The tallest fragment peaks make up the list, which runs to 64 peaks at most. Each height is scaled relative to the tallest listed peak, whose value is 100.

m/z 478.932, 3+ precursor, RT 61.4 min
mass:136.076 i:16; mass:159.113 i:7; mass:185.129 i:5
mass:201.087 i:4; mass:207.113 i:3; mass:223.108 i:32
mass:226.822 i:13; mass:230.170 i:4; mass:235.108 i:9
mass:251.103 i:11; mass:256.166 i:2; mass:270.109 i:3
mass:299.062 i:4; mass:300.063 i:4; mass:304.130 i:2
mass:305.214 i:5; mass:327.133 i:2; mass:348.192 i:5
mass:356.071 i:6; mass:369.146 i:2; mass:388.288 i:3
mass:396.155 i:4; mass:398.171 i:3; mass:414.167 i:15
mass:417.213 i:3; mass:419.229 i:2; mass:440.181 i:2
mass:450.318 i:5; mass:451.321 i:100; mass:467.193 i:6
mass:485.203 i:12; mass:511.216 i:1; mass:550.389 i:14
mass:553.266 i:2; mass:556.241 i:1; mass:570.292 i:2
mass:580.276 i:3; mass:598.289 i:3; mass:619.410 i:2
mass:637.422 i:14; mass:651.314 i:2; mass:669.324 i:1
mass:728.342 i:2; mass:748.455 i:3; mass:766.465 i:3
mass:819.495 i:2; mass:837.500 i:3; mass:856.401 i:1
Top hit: SYYALAESVK(tmtpro)
Confidence in the match: 0.99
Formula: C60[13C]7H104N12[15N]2O20; Theoretical neutral mass: 1433.7727 Da; Bond coverage: 8 of 9; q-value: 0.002; Stretches of unproven order: S1-Y2
Labelled peaks: imm. Y (136.076), internal AL (185.129), internal AE (201.087), internal YA-CO (207.113), a2 (223.108), internal YA (235.108), b2 (251.103), internal ALA (256.166), whole tag (305.214), internal YY (327.133), internal YAL (348.192), b3-H2O (396.155), internal YYA (398.171), b3 (414.167), internal YALA (419.229), y1 (451.321), b4-H2O (467.193), b4 (485.203), y2 (550.389), a5 (570.292), b5-H2O (580.276), b5 (598.289), y3-H2O (619.410), y3 (637.422), b6-H2O (651.314), b6 (669.324), y4-H2O (748.455), y4 (766.465), y5-H2O (819.495), y5 (837.500)

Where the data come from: Protein digestion was performed with trypsin. Data were collected on Orbitrap Fusion Lumos.